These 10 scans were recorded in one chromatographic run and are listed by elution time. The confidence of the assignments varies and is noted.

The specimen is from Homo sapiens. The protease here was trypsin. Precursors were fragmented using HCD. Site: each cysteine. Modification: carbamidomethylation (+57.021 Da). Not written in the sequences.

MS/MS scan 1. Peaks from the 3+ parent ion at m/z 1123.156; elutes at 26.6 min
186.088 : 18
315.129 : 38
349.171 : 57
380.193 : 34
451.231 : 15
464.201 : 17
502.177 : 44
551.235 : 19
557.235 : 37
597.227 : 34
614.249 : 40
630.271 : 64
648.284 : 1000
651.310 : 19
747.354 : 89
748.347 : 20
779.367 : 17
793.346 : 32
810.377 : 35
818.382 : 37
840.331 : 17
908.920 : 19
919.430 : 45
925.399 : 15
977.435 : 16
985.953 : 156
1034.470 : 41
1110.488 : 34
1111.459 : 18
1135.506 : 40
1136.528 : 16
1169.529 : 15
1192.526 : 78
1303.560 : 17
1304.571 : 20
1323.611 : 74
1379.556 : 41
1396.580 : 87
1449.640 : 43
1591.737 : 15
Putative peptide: NAEQNGPVDGQGDNPGPQAAEQGTDTAVPSDSDK isolated at M+1
Reliability: fairly confident
Competing matches: nothing close
Chemical formula: C134H208N42O60
Calculated mass: 3365.4516 Da
Intensity explained: 92%
Residues the ladder does not order: N1-A2, Q4-N5, P7-V8, G10-Q11, G12-N14, P15-G16, P17-Q18, E21-Q22, S32-K34
Labelled peaks:
186.088 : 18 "b2"
315.129 : 38 "b3"
349.171 : 57 "y3"
380.193 : 34 "internal PGPQ"
451.231 : 15 "internal PGPQA"
464.201 : 17 "y4"
502.177 : 44 "internal PSDSD"
551.235 : 19 "y5"
557.235 : 37 "b5"
597.227 : 34 "b6-NH3"
614.249 : 40 "b6"
630.271 : 64 "y6-H2O"
648.284 : 1000 "y6"
651.310 : 19 "?"
747.354 : 89 "y7"
748.347 : 20 "?"
779.367 : 17 "?"
793.346 : 32 "b8-NH3"
810.377 : 35 "b8"
818.382 : 37 "y8"
840.331 : 17 "?"
908.920 : 19 "y18^2"
919.430 : 45 "y9"
925.399 : 15 "b9"
977.435 : 16 "y20-NH3^2"
985.953 : 156 "y20^2"
1034.470 : 41 "y10"
1110.488 : 34 "b11"
1111.459 : 18 "?"
1135.506 : 40 "y11"
1136.528 : 16 "?"
1169.529 : 15 "?"
1192.526 : 78 "y12"
1303.560 : 17 "y13-NH3"
1304.571 : 20 "y13-NH3+i"
1323.611 : 74 "?"
1379.556 : 41 "b14-NH3"
1396.580 : 87 "b14"
1449.640 : 43 "y14"
1591.737 : 15 "y16"

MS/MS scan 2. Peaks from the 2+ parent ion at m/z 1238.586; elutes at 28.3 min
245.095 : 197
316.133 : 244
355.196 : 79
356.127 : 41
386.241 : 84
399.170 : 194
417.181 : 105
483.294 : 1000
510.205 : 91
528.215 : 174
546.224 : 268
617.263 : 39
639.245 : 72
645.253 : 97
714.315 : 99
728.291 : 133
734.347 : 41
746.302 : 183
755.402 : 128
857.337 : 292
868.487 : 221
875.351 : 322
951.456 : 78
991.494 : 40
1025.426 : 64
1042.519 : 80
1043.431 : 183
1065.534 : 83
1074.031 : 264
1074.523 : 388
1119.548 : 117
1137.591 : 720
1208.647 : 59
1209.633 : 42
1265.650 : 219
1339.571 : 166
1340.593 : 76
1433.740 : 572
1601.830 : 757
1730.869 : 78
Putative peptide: AEEPM[+15.9949]ATEPAPAGAPGDLGSQPPAAK
Reliability: fairly confident
Competing matches: nothing close
Chemical formula: C105H166N28O39S
Calculated mass: 2475.1588 Da
Intensity explained: 84%
Residues the ladder does not order: A1-E3, P4-A6, P9-A10, P11-A12, P15-D17, G19-Q21, P23-K26
Labelled peaks:
245.095 : 197 "internal PM[+15.9949]"
316.133 : 244 "internal PM[+15.9949]A"
355.196 : 79 "?"
356.127 : 41 "?"
386.241 : 84 "y4"
399.170 : 194 "?"
417.181 : 105 "internal PM[+15.9949]AT"
483.294 : 1000 "y5"
510.205 : 91 "?"
528.215 : 174 "?"
546.224 : 268 "internal PM[+15.9949]ATE"
617.263 : 39 "a6"
639.245 : 72 "?"
645.253 : 97 "b6"
714.315 : 99 "?"
728.291 : 133 "b7-H2O"
734.347 : 41 "?"
746.302 : 183 "b7"
755.402 : 128 "y8"
857.337 : 292 "b8-H2O"
868.487 : 221 "y9"
875.351 : 322 "b8"
951.456 : 78 "?"
991.494 : 40 "?"
1025.426 : 64 "b10-H2O"
1042.519 : 80 "?"
1043.431 : 183 "b10"
1065.534 : 83 "?"
1074.031 : 264 "y23^2"
1074.523 : 388 "y23^2+i"
1119.548 : 117 "?"
1137.591 : 720 "y12"
1208.647 : 59 "y13"
1209.633 : 42 "?"
1265.650 : 219 "y14"
1339.571 : 166 "b14"
1340.593 : 76 "?"
1433.740 : 572 "y16"
1601.830 : 757 "y18"
1730.869 : 78 "y19"

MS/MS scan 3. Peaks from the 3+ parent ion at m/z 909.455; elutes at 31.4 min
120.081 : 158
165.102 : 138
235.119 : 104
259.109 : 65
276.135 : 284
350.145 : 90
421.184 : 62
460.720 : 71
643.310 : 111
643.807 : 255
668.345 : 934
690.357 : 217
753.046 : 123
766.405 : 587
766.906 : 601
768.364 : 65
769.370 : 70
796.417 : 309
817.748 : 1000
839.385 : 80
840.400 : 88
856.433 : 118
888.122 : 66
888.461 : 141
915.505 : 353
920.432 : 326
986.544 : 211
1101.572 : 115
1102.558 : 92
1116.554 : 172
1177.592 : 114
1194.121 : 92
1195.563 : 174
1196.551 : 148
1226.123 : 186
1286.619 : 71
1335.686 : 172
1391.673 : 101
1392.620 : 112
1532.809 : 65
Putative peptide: FQPPHVQM[+15.9949]VDPVPHDAPKPPGYTR
Reliability: fairly confident
Competing matches: nothing close
Chemical formula: C124H184N34O34S
Calculated mass: 2725.3435 Da
Intensity explained: 67%
Residues the ladder does not order: F1-Q2, P4-D10, P11-V12, P13-H14, P17-K18, P19-R24
Labelled peaks:
120.081 : 158 "imm(F)"
165.102 : 138 "?"
235.119 : 104 "internal PH"
259.109 : 65 "b2-NH3"
276.135 : 284 "b2"
350.145 : 90 "internal PHD"
421.184 : 62 "internal PHDA"
460.720 : 71 "?"
643.310 : 111 "?"
643.807 : 255 "?"
668.345 : 934 "y12^2"
690.357 : 217 "y6"
753.046 : 123 "?"
766.405 : 587 "y14^2"
766.906 : 601 "y14^2+i"
768.364 : 65 "?"
769.370 : 70 "?"
796.417 : 309 "?"
817.748 : 1000 "y22^3"
839.385 : 80 "?"
840.400 : 88 "?"
856.433 : 118 "?"
888.122 : 66 "parent-CH4SO^3"
888.461 : 141 "parent-CH4SO^3+i"
915.505 : 353 "y8"
920.432 : 326 "?"
986.544 : 211 "y9"
1101.572 : 115 "y10"
1102.558 : 92 "?"
1116.554 : 172 "?"
1177.592 : 114 "y21^2"
1194.121 : 92 "?"
1195.563 : 174 "b10"
1196.551 : 148 "?"
1226.123 : 186 "?"
1286.619 : 71 "?"
1335.686 : 172 "y12"
1391.673 : 101 "b12"
1392.620 : 112 "?"
1532.809 : 65 "?"

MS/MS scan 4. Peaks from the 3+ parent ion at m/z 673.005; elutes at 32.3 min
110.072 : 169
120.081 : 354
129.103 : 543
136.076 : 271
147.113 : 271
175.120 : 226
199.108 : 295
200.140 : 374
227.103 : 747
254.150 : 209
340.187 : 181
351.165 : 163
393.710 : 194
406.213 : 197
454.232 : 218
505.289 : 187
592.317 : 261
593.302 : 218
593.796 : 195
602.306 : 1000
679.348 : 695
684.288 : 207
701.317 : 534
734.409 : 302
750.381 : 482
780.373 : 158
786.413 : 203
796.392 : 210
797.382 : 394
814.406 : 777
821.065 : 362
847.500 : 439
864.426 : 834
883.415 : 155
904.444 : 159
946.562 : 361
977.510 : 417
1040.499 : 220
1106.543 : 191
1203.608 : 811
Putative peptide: GDKTNQGIPELNASSVGMAK
Reliability: confident
Competing matches: nothing close
Chemical formula: C83H141N25O31S
Calculated mass: 2015.9946 Da
Intensity explained: 75%
Residues the ladder does not order: G1-G7, S15-V16, G17-A19
Labelled peaks:
110.072 : 169 "?"
120.081 : 354 "?"
129.103 : 543 "y1-H2O"
136.076 : 271 "?"
147.113 : 271 "y1"
175.120 : 226 "?"
199.108 : 295 "internal PE-CO"
200.140 : 374 "y2-H2O"
227.103 : 747 "internal PE"
254.150 : 209 "?"
340.187 : 181 "internal IPE"
351.165 : 163 "b7^2"
393.710 : 194 "?"
406.213 : 197 "y4"
454.232 : 218 "internal PELN"
505.289 : 187 "?"
592.317 : 261 "y6"
593.302 : 218 "y12-H2O^2"
593.796 : 195 "y12-NH3^2"
602.306 : 1000 "y12^2"
679.348 : 695 "y7"
684.288 : 207 "b7-NH3"
701.317 : 534 "b7"
734.409 : 302 "?"
750.381 : 482 "y8"
780.373 : 158 "?"
786.413 : 203 "a8"
796.392 : 210 "b8-H2O"
797.382 : 394 "b8-NH3"
814.406 : 777 "b8"
821.065 : 362 "?"
847.500 : 439 "?"
864.426 : 834 "y9"
883.415 : 155 "?"
904.444 : 159 "?"
946.562 : 361 "?"
977.510 : 417 "y10"
1040.499 : 220 "b10"
1106.543 : 191 "y11"
1203.608 : 811 "y12"

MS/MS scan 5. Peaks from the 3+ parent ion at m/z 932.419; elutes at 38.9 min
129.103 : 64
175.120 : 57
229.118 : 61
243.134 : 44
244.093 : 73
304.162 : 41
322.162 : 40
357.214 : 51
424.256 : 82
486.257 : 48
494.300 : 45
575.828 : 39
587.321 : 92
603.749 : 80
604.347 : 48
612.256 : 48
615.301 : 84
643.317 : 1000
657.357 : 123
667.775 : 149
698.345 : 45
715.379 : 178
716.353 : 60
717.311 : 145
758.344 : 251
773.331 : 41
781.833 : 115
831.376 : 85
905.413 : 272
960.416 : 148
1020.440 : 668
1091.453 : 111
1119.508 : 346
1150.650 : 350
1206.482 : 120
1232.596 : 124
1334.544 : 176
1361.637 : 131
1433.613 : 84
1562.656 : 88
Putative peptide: KEVEETDEMDQVELVDFDPNQER isolated at M+1
Reliability: fairly confident
Competing matches: nothing close
Chemical formula: C116H180N30O48S
Calculated mass: 2793.2287 Da
Intensity explained: 80%
Residues the ladder does not order: K1-V3, P19-Q21
Labelled peaks:
129.103 : 64 "?"
175.120 : 57 "y1"
229.118 : 61 "internal EV"
243.134 : 44 "internal EL"
244.093 : 73 "internal DQ"
304.162 : 41 "y2"
322.162 : 40 "y5^2"
357.214 : 51 "b3"
424.256 : 82 "?"
486.257 : 48 "b4"
494.300 : 45 "?"
575.828 : 39 "?"
587.321 : 92 "?"
603.749 : 80 "b10^2"
604.347 : 48 "?"
612.256 : 48 "?"
615.301 : 84 "b5"
643.317 : 1000 "y5"
657.357 : 123 "?"
667.775 : 149 "b11^2"
698.345 : 45 "?"
715.379 : 178 "?"
716.353 : 60 "b6"
717.311 : 145 "b12^2"
758.344 : 251 "y6"
773.331 : 41 "?"
781.833 : 115 "b13^2"
831.376 : 85 "b7"
905.413 : 272 "y7"
960.416 : 148 "b8"
1020.440 : 668 "y8"
1091.453 : 111 "b9"
1119.508 : 346 "y9"
1150.650 : 350 "?"
1206.482 : 120 "b10"
1232.596 : 124 "y10"
1334.544 : 176 "b11"
1361.637 : 131 "y11"
1433.613 : 84 "b12"
1562.656 : 88 "b13"

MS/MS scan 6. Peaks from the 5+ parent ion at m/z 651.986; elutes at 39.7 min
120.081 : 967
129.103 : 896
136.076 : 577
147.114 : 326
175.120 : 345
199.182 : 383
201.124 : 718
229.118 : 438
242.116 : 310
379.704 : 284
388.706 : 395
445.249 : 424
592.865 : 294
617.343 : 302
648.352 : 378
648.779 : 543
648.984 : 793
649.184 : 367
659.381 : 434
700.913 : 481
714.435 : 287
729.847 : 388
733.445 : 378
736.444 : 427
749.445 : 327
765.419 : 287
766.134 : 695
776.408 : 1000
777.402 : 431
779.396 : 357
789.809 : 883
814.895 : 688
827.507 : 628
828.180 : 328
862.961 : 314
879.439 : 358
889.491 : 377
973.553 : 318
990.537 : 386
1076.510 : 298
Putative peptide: AFRTATQLAVNKIKEIAVTVKKADKVEQR
Reliability: fairly confident
Competing matches: nothing close
Chemical formula: C144H251N43O42
Calculated mass: 3254.8827 Da
Intensity explained: 51%
Residues the ladder does not order: A1-T6, V10-I16, V18-K21, K22-A23, K25-Q28
Labelled peaks:
120.081 : 967 "imm(F)"
129.103 : 896 "?"
136.076 : 577 "?"
147.114 : 326 "?"
175.120 : 345 "y1"
199.182 : 383 "?"
201.124 : 718 "internal VT"
229.118 : 438 "internal VE"
242.116 : 310 "?"
379.704 : 284 "b7-H2O^2"
388.706 : 395 "b7^2"
445.249 : 424 "b8^2"
592.865 : 294 "?"
617.343 : 302 "?"
648.352 : 378 "b6"
648.779 : 543 "?"
648.984 : 793 "?"
649.184 : 367 "?"
659.381 : 434 "y5"
700.913 : 481 "y12^2"
714.435 : 287 "?"
729.847 : 388 "?"
733.445 : 378 "?"
736.444 : 427 "y13^2"
749.445 : 327 "?"
765.419 : 287 "?"
766.134 : 695 "y20^3"
776.408 : 1000 "b7"
777.402 : 431 "?"
779.396 : 357 "?"
789.809 : 883 "y21^3"
814.895 : 688 "?"
827.507 : 628 "y22^3"
828.180 : 328 "b23^3"
862.961 : 314 "?"
879.439 : 358 "?"
889.491 : 377 "b8"
973.553 : 318 "y8"
990.537 : 386 "?"
1076.510 : 298 "?"

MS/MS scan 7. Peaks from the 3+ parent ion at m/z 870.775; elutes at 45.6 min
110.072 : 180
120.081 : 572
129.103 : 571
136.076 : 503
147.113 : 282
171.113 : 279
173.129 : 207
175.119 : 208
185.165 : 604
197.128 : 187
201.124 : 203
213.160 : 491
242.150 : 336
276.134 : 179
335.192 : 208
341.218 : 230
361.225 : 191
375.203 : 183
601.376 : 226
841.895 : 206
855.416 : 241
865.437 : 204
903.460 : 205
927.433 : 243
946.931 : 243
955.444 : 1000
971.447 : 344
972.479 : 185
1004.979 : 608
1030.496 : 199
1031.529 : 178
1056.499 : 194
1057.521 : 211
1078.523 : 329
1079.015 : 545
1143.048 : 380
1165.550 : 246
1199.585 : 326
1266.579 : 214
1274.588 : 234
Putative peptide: LVLGAFVGGSAGNSLTGHNNNFFSTK isolated at M+1
Reliability: leaning
Competing matches: LVLGAFVGGSAGN[+0.9840]SLTGHNNNFFSTK - doubtful
The extra dalton could be deamidation or an isotope peak.
Labelled peaks for the leading candidate:
110.072 : 180 "imm(H)"
120.081 : 572 "imm(F)"
129.103 : 571 "y1-H2O"
136.076 : 503 "?"
147.113 : 282 "y1"
171.113 : 279 "internal LG"
173.129 : 207 "internal SL-CO"
175.119 : 208 "?"
185.165 : 604 "a2"
197.128 : 187 "?"
201.124 : 203 "internal SL"
213.160 : 491 "b2"
242.150 : 336 "internal LGA"
276.134 : 179 "internal GAF"
335.192 : 208 "y3"
341.218 : 230 "internal VLGA"
361.225 : 191 "?"
375.203 : 183 "internal GAFV"
601.376 : 226 "b6"
841.895 : 206 "?"
855.416 : 241 "?"
865.437 : 204 "?"
903.460 : 205 "?"
927.433 : 243 "?"
946.931 : 243 "y19-NH3^2"
955.444 : 1000 "y19^2"
971.447 : 344 "y8"
972.479 : 185 "?"
1004.979 : 608 "y20^2"
1030.496 : 199 "?"
1031.529 : 178 "?"
1056.499 : 194 "?"
1057.521 : 211 "?"
1078.523 : 329 "y21^2"
1079.015 : 545 "?"
1143.048 : 380 "?"
1165.550 : 246 "y10"
1199.585 : 326 "?"
1266.579 : 214 "y11"
1274.588 : 234 "?"

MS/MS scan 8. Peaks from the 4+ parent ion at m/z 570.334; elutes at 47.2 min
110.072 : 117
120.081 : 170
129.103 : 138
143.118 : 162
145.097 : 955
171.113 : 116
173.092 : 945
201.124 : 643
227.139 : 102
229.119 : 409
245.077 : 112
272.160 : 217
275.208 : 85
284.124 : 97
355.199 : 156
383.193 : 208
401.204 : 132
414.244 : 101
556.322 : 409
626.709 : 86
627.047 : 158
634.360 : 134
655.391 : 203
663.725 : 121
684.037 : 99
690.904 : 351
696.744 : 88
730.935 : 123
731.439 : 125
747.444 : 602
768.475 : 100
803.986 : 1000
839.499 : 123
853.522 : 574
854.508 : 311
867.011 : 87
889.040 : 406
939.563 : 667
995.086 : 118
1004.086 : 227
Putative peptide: TAVETAVLLLRIDDIVSGHKK
Reliability: confident
Competing matches: nothing close
Chemical formula: C101H176N28O31
Calculated mass: 2277.3056 Da
Intensity explained: 83%
Residues the ladder does not order: T1-A2, R11-D14, S17-H19
Labelled peaks:
110.072 : 117 "imm(H)"
120.081 : 170 "?"
129.103 : 138 "y1-H2O"
143.118 : 162 "internal AV-CO"
145.097 : 955 "a2"
171.113 : 116 "internal AV"
173.092 : 945 "b2"
201.124 : 643 "internal VE-CO"
227.139 : 102 "?"
229.119 : 409 "internal VE"
245.077 : 112 "?"
272.160 : 217 "b3"
275.208 : 85 "y2"
284.124 : 97 "?"
355.199 : 156 "?"
383.193 : 208 "b4-H2O"
401.204 : 132 "b4"
414.244 : 101 "?"
556.322 : 409 "y5"
626.709 : 86 "y17^3"
627.047 : 158 "y17^3+i"
634.360 : 134 "y11^2"
655.391 : 203 "y6"
663.725 : 121 "?"
684.037 : 99 "?"
690.904 : 351 "y12^2"
696.744 : 88 "?"
730.935 : 123 "?"
731.439 : 125 "?"
747.444 : 602 "y13^2"
768.475 : 100 "y7"
803.986 : 1000 "y14^2"
839.499 : 123 "?"
853.522 : 574 "y15^2"
854.508 : 311 "?"
867.011 : 87 "?"
889.040 : 406 "y16^2"
939.563 : 667 "y17^2"
995.086 : 118 "y18-H2O^2"
1004.086 : 227 "y18^2"

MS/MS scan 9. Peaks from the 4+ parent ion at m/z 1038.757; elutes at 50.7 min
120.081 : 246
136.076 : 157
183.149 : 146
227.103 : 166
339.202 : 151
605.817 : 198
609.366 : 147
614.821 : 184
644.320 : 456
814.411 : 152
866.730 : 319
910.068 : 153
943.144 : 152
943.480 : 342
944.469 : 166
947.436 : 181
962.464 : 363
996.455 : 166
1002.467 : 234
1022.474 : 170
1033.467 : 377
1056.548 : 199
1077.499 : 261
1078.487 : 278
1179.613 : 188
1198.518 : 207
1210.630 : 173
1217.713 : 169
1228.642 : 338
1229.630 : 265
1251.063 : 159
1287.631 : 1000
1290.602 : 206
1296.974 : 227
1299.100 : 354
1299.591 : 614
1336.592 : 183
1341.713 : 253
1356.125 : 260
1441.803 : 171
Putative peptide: FDPLGHYLLTAIVNPSNQQGDDEPEIPIDGTELSHYR isolated at M+1
Reliability: fairly confident
Competing matches: nothing close
Chemical formula: C184H276N48O62
Calculated mass: 4149.9920 Da
Intensity explained: 63%
Residues the ladder does not order: F1-D2, P3-L8, T10-A11, P15-I26, P27-I28, G30-R37
Labelled peaks:
120.081 : 246 "imm(F)"
136.076 : 157 "imm(Y)"
183.149 : 146 "?"
227.103 : 166 "internal EP"
339.202 : 151 "?"
605.817 : 198 "b11-H2O^2"
609.366 : 147 "?"
614.821 : 184 "b11^2"
644.320 : 456 "y11^2"
814.411 : 152 "?"
866.730 : 319 "?"
910.068 : 153 "?"
943.144 : 152 "?"
943.480 : 342 "b8"
944.469 : 166 "y8-H2O"
947.436 : 181 "?"
962.464 : 363 "y8"
996.455 : 166 "?"
1002.467 : 234 "?"
1022.474 : 170 "?"
1033.467 : 377 "?"
1056.548 : 199 "b9"
1077.499 : 261 "y9"
1078.487 : 278 "?"
1179.613 : 188 "?"
1198.518 : 207 "y21-NH3^2"
1210.630 : 173 "b11-H2O"
1217.713 : 169 "?"
1228.642 : 338 "b11"
1229.630 : 265 "?"
1251.063 : 159 "?"
1287.631 : 1000 "y11"
1290.602 : 206 "y23-NH3^2"
1296.974 : 227 "y35^3"
1299.100 : 354 "y23^2"
1299.591 : 614 "y23^2+i"
1336.592 : 183 "?"
1341.713 : 253 "b12"
1356.125 : 260 "y24^2"
1441.803 : 171 "?"

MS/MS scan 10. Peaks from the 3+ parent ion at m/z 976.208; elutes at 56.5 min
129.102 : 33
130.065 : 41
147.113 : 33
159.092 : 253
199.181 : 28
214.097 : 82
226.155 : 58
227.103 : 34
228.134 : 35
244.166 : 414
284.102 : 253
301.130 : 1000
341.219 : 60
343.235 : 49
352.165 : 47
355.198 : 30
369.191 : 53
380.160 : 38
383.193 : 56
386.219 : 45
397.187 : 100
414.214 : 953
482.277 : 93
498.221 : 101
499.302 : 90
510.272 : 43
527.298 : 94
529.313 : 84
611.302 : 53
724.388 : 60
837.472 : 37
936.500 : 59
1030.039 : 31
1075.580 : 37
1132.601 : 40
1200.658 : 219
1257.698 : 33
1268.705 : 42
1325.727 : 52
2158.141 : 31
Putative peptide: WNLIPEGVDILITHGPPLGFLDWVPK
Reliability: fairly confident
Competing matches: nothing close
Chemical formula: C142H212N32O35
Calculated mass: 2925.5793 Da
Intensity explained: 85%
Residues the ladder does not order: W1-N2, P5-H14, P16-D22
Labelled peaks:
129.102 : 33 "y1-H2O"
130.065 : 41 "?"
147.113 : 33 "y1"
159.092 : 253 "imm(W)"
199.181 : 28 "?"
214.097 : 82 "?"
226.155 : 58 "y2-H2O"
227.103 : 34 "internal PE"
228.134 : 35 "internal NL"
244.166 : 414 "y2"
284.102 : 253 "b2-NH3"
301.130 : 1000 "b2"
341.219 : 60 "internal NLI"
343.235 : 49 "y3"
352.165 : 47 "?"
355.198 : 30 "?"
369.191 : 53 "?"
380.160 : 38 "?"
383.193 : 56 "internal PEGV"
386.219 : 45 "a3"
397.187 : 100 "b3-NH3"
414.214 : 953 "b3"
482.277 : 93 "?"
498.221 : 101 "internal PEGVD"
499.302 : 90 "a4"
510.272 : 43 "b4-NH3"
527.298 : 94 "b4"
529.313 : 84 "y4"
611.302 : 53 "internal PEGVDI"
724.388 : 60 "?"
837.472 : 37 "?"
936.500 : 59 "?"
1030.039 : 31 "?"
1075.580 : 37 "?"
1132.601 : 40 "?"
1200.658 : 219 "y22^2"
1257.698 : 33 "?"
1268.705 : 42 "y11"
1325.727 : 52 "y12"
2158.141 : 31 "?"